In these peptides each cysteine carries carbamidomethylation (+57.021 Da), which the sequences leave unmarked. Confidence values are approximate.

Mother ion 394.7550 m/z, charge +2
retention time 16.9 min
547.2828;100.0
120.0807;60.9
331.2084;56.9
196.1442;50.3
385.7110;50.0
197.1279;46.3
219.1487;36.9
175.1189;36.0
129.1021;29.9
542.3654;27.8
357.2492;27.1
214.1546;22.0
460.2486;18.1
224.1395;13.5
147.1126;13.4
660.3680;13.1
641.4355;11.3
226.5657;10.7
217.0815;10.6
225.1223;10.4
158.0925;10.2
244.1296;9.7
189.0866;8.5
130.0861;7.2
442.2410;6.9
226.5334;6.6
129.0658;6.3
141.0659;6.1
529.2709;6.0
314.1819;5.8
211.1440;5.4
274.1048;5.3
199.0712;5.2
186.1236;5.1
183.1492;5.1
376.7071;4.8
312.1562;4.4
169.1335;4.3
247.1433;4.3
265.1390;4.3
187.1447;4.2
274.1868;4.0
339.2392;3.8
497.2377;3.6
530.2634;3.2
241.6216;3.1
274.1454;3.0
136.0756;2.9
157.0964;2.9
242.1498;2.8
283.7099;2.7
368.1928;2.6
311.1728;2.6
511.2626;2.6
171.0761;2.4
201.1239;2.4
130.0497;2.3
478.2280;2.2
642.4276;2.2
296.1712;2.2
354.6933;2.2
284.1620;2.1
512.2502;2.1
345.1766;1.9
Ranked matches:
* FVGKPIK: 0.30
Labelled peaks: y1 (147.1126); y3 (357.2492); y5 (542.3654); y6 (641.4355); b2 (247.1433); y1-H2O (129.1021); y1-NH3 (130.0861); y3-H2O (339.2392); a2 (219.1487); immonium F (120.0807)

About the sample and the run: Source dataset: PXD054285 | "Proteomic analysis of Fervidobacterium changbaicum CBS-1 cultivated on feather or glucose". Species of origin: Fervidobacterium changbaicum. Sample details: strain: CBS-1; genome: CP026721. The protease used was trypsin. What were the spectra measured on? Orbitrap Exploris 480.